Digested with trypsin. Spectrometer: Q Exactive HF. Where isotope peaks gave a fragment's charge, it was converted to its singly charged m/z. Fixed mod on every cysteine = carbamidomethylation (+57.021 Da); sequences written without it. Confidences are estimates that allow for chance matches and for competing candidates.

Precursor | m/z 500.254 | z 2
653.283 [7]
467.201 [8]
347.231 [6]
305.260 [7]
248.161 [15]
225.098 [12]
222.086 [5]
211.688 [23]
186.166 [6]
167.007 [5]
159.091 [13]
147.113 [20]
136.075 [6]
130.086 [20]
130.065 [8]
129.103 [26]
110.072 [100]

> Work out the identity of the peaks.
y1 +K at 147.113; y2 +T at 248.161; y3 +V at 347.231; b2 +HS at 225.098; b5 +GNA at 467.201; b6 +W at 653.283; y1-H2O at 129.103; y1-NH3 at 130.086; imm(H) at 110.072; imm(W) at 159.091

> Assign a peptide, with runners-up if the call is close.
HSGNAWVTK
Confidence: 0.99

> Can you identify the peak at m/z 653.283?
The signal at m/z 653.283 corresponds to b6, namely the first 6 residues (HSGNAW), charge 1+.

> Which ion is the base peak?
It is imm(H) at m/z 110.072: the immonium ion of histidine.

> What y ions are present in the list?
y1, y2 and y3.